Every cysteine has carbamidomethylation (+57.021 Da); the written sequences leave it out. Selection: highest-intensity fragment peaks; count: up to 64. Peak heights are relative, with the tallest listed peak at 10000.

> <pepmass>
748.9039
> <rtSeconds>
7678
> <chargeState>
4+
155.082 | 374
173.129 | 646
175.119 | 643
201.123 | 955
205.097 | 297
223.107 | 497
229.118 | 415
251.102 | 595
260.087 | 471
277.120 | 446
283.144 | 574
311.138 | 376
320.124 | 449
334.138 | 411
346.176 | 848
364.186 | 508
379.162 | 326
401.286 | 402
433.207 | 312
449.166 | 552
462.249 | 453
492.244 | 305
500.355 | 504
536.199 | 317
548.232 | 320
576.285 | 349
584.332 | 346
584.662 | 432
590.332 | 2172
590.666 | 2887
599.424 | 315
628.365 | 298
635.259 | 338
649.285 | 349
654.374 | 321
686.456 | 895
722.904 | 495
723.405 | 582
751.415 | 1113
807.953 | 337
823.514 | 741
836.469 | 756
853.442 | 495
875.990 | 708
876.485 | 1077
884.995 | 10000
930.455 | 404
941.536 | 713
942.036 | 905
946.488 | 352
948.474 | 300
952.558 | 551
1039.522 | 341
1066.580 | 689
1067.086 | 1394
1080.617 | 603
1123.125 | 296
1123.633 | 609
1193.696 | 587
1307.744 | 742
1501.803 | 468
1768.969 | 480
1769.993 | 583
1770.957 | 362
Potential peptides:
* LSN[+0.9840]GFEVISYIPGIGHNLQEHSVVLIR 90%
Formula: C136H214N36O40
Theoretical neutral mass: 2991.5818 Da
Share of listed intensity explained: 87%
Backbone bonds with an ion: 21 of 26
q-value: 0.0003
Protein match: Small ribosomal subunit protein uS12 (rpsL, Q6MJ11)
Organism: Bdellovibrio bacteriovorus
Precursor neutral mass: 2991.586 Da
Residues the ladder does not order: L1-S2, N3-E6
What each peak is: {"155.082": "PG internal", "173.129": "a2+", "175.119": "y1+", "201.123": "b2+", "205.097": "GF internal", "223.107": "SY-CO internal", "229.118": "EV internal", "251.102": "SY internal", "260.087": "SN[+0.9840]G internal", "277.120": "FE internal", "320.124": "N[+0.9840]GF internal", "334.138": "GFE internal", "346.176": "ISY-H2O internal", "364.186": "ISY internal", "401.286": "y3+", "433.207": "GFEV internal", "449.166": "N[+0.9840]GFE internal", "462.249": "PGIGH internal", "500.355": "y4+", "576.285": "PGIGHN internal", "590.332": "y16+++", "590.666": "y16+++ isotope", "599.424": "y5+", "649.285": "b6+", "654.374": "y11++", "686.456": "y6+", "722.904": "y12++", "723.405": "y12++ isotope", "751.415": "y13++", "807.953": "y14++", "823.514": "y7+", "836.469": "y15++", "875.990": "y16-H2O++", "876.485": "y16-NH3++", "884.995": "y16++", "930.455": "b9-H2O+", "941.536": "y17++", "942.036": "y17++ isotope", "948.474": "b9+", "952.558": "y8+", "1066.580": "y19++", "1067.086": "y19++ isotope", "1080.617": "y9+", "1123.125": "y20++", "1123.633": "y20++ isotope", "1193.696": "y10+", "1307.744": "y11+", "1768.969": "y16+"}

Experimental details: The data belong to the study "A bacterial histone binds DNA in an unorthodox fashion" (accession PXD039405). The proteins had been digested by trypsin. Fragmented by HCD.